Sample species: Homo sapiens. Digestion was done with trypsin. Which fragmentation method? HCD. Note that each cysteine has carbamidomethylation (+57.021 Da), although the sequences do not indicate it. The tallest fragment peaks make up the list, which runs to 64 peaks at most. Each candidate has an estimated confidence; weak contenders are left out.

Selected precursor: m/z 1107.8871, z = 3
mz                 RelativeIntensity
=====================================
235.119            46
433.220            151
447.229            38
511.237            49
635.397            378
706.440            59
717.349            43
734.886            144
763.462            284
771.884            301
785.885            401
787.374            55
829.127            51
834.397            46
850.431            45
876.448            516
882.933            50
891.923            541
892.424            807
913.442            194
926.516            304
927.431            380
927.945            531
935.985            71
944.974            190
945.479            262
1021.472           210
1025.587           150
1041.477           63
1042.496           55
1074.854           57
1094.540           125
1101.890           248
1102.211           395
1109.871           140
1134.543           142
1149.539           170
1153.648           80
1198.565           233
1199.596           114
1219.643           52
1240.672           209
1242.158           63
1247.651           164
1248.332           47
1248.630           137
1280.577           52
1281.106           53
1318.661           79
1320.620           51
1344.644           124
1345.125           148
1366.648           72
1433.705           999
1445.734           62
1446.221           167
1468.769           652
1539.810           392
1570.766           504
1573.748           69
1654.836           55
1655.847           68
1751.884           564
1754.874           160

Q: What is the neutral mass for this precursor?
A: With 1.00728 as the proton mass, (m/z − 1.00728) × 3 = 3320.639 Da.

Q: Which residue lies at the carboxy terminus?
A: Arginine, R.

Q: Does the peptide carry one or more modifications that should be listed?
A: No, none.

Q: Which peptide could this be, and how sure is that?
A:
* FERPQYAEILADHPDAPMSQVYGAPHLLR (prob. 99%)

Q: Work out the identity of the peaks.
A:
int HP 235.119
b3 433.220
b8^2+ 511.237
y5 635.397
y6 706.440
b12^2+ 717.349
y13^2+ 734.886
y7 763.462
b13^2+ 785.885
b14^2+ 834.397
y16^2+ 876.448
b15-18^2+ 882.933
b15^2+ 891.923
b7 892.424
y8 926.516
b16^2+ 927.431
y17-18^2+ 935.985
y17^2+ 944.974
y17^2+ isotope 945.479
b8 1021.472
y9 1025.587
b18^2+ 1041.477
y20^2+ 1094.540
p-18^3+ 1101.890
p-17^3+ 1102.211
b9 1134.543
y10 1153.648
b21^2+ 1198.565
a10 1219.643
y11 1240.672
b10 1247.651
b11 1318.661
b12 1433.705
y13 1468.769
y14 1539.810
b13 1570.766
y15 1654.836
y15 isotope 1655.847
y16 1751.884